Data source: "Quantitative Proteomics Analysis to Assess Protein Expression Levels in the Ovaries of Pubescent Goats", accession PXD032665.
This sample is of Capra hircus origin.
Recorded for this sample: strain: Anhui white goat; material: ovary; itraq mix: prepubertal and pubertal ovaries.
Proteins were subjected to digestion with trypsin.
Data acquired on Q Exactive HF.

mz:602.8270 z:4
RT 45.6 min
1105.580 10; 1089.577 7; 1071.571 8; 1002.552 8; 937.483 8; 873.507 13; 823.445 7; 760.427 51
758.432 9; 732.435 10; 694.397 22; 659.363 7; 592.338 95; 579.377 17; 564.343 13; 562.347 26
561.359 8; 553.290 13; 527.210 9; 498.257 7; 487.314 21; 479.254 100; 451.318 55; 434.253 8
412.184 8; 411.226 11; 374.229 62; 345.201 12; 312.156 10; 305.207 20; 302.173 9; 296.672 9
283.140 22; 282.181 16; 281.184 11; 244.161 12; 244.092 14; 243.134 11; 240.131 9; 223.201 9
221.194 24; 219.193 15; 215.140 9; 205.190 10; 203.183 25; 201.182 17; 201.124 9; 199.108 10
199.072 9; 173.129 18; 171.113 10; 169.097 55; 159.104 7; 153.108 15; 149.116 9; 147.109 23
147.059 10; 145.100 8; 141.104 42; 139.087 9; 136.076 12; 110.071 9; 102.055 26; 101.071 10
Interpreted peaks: 451.318 -> y1 +K(itraq8); 579.377 -> y2 +Q; 694.397 -> y3 +D; 823.445 -> y4 +E; 937.483 -> y5 +N; 1105.580 -> y7 +PA; 553.290 -> y7²⁺; 479.254 -> b1 +(itraq8)-C(pam); 592.338 -> b2 +I; 760.427 -> b4 +PA; 873.507 -> b5 +L; 1002.552 -> b6 +E; 1089.577 -> b7 +S; 561.359 -> y2-H2O; 562.347 -> y2-NH3; 1071.571 -> b7-H2O; 564.343 -> a2; 732.435 -> a4; 282.181 -> internal IPA; 283.140 -> internal PAN; 101.071 -> Q immonium; 102.055 -> E immonium
First choice: (itraq8)-C(pam)IPALESITPANEDQK(itraq8) (confidence 90%)
Modifications: an iTRAQ 8-plex tag on the N-terminus, propionamide on C1 and an iTRAQ 8-plex tag on K16
Calculated monoisotopic mass: 2407.2878 Da
Cleavages seen: 12 of 15
Order taken from the database: P3-A4, I8-T9, P10-A11